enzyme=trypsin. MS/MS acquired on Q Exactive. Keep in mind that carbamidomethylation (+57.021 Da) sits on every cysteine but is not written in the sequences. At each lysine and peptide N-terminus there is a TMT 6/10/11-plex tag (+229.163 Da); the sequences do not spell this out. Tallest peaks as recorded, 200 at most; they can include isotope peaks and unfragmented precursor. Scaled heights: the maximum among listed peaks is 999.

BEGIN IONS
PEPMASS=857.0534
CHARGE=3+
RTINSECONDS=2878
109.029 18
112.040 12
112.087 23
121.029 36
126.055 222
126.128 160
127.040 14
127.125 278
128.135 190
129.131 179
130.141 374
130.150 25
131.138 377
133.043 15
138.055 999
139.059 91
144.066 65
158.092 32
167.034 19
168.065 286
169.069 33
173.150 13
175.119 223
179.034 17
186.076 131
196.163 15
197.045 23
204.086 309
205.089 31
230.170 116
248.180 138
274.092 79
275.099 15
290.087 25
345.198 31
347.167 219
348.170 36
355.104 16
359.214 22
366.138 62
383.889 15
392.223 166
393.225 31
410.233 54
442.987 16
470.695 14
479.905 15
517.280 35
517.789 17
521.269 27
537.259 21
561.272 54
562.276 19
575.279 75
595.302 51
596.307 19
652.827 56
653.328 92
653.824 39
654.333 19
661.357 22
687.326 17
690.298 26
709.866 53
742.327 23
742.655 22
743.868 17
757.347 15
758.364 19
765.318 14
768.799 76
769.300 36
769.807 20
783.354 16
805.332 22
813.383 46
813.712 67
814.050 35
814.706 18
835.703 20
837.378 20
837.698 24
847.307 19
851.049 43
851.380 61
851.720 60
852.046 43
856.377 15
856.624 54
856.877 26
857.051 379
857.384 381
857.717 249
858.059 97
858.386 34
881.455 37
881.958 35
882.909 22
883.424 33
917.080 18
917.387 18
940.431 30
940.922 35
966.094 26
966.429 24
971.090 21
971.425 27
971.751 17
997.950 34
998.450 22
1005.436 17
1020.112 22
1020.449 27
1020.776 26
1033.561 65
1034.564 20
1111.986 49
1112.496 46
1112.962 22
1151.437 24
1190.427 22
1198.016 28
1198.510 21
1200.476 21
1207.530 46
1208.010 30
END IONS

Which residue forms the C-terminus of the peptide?
Residue: arginine (R).

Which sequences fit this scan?
DTDKDGRGDACDDDIDGDR, probability 0.99

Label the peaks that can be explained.
prec(3+)+i = 857.384; prec(3+) = 857.051; reporter = 131.138; reporter = 130.141; reporter = 127.125; prec(3+)+2i = 857.717; y(1) = 175.119; y(3) = 347.167; reporter = 128.135; reporter = 129.131; reporter = 126.128; cleaved tag = 230.170; prec(3+)+3i = 858.059; y(14)(2+) = 768.799; y(5) = 575.279; b(5) = 1033.561; prec-18(3+)+i = 851.380; prec-18(3+)+2i = 851.720; b(3) = 561.272; b(9)(2+) = 709.866; b(16)(2+) = 1111.986; b(16)(2+)+i = 1112.496; prec-18(3+) = 851.049; y(14)(2+)+i = 769.300; y(3)+i = 348.170; b(5)(2+) = 517.280; b(14)(2+) = 997.950; y(1)-17 = 158.092; b(1) = 345.198; b(13)(2+) = 940.431; b(18)(2+) = 1198.016; y(6) = 690.298; y(10) = 1151.437; y(18)(3+) = 742.327; R-17 immonium = 112.087; y(7) = 805.332; y(18)(2+) = 1112.962; b(12)(2+) = 882.909; b(14)(2+)+i = 998.450; b(18)(2+)+i = 1198.510; y(14)(2+)+2i = 769.807; b(5)+i = 1034.564; b(3)+i = 562.276; C(cam) immonium = 133.043